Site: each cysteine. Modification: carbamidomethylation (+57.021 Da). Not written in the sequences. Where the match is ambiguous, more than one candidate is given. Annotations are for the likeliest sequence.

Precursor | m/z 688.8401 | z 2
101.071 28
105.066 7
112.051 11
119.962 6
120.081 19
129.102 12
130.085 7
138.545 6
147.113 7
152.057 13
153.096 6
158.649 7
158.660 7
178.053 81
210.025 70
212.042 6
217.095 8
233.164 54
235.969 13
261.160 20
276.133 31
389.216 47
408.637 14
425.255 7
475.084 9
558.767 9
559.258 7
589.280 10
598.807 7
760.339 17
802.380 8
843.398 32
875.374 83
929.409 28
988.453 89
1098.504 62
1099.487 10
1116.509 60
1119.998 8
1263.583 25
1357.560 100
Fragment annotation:
* 101.071 = Q immonium
* 120.081 = F immonium
* 129.102 = y1-H2O
* 130.085 = y1-NH3
* 147.113 = y1
* 233.164 = a2
* 261.160 = b2
* 276.133 = FQ internal
* 389.216 = b3
* 558.767 = y10^2+
* 760.339 = y7
* 875.374 = y8
* 988.453 = y9
* 1098.504 = y10-H2O
* 1099.487 = y10-NH3
* 1116.509 = y10
* 1263.583 = y11
Proposed sequence: IFQLDDSQGPEK, probability 0.99
Mods: none
Formula: C60H93N15O22
Monoisotopic mass: 1375.6620 Da
Bond coverage: 6 of 11
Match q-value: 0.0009
Source protein: Cyclic di-GMP binding protein BcsE (bcsE, P37657)
Taxon: Escherichia coli
Observed mass: 1375.666 Da

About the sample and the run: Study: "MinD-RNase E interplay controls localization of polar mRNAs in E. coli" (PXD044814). The biological material was derived from Escherichia coli. Minicells purified and lysed; anti-GFP pull-down of MS2-GFP-bound mRNA-protein complexes; on-bead trypsin digestion, C18 stage tips; nano-UPLC (Easy-nLC1000) 240-min gradient on Q Exactive Plus, HCD; MaxQuant/Perseus analysis. The proteins underwent trypsin digestion. What were the spectra measured on? Q Exactive Plus. Charge deconvolution was applied to those fragments whose charge was readable.